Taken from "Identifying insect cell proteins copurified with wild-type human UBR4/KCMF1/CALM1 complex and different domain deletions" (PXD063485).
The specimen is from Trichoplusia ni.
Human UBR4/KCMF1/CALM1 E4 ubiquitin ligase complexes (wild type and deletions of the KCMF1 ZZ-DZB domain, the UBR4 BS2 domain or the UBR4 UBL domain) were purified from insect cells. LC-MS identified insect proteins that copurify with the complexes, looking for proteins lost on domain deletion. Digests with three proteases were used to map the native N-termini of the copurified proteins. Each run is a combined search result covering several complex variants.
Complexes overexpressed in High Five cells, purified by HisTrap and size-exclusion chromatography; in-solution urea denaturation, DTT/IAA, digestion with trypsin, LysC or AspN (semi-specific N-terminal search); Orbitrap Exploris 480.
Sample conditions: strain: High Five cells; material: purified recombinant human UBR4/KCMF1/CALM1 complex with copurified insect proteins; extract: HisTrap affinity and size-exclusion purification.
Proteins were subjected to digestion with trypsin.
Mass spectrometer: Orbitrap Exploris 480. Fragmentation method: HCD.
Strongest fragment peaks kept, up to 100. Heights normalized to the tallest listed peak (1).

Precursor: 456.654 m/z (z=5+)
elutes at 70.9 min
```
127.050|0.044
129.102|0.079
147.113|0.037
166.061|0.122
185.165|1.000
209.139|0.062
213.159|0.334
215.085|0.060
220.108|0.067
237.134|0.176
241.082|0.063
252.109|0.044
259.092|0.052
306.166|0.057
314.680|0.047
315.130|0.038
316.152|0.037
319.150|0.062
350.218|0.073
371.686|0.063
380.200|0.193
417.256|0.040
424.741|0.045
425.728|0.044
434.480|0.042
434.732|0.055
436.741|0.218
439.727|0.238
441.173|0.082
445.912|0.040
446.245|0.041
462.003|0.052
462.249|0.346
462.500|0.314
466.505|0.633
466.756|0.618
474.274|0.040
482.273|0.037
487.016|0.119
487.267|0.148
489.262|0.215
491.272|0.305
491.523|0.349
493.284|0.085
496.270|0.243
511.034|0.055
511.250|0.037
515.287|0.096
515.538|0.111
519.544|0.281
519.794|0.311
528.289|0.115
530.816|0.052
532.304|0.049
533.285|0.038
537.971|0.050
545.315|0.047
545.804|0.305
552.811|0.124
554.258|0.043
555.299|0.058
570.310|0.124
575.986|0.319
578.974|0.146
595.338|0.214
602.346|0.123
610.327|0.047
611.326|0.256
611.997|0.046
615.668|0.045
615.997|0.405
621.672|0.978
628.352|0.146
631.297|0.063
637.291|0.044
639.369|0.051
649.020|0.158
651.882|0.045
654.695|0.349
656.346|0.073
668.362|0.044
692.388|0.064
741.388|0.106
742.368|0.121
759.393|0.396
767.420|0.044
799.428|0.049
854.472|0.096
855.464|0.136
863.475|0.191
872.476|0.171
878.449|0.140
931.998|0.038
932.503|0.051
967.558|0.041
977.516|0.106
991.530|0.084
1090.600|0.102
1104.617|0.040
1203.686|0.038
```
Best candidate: VLVHNVRELEILM[Carbamidomethyl]MQNRK (long shot, 20%) / VLVHNVRELEILMM[Carbamidomethyl]QNRK (long shot, 15%)
Localization is not certain.
Peaks accounted for under the best match: 185.17 a2+ | 621.67 b15+++ | 213.16 b2+ | 545.80 y8++ | 489.26 y7++ | 595.34 b10++ | 528.29 y4-NH3+ | 977.52 y7+ | 1090.60 y8+ | 129.10 y1-H2O+ | 350.22 internal LVH | 530.82 b9++ | 932.50 b15++ isotope | 610.33 y9++ | 545.32 y4+ | 651.88 b11++ | 474.27 b8++ | 417.26 y3+ | 932.00 b15++ | 147.11 y1+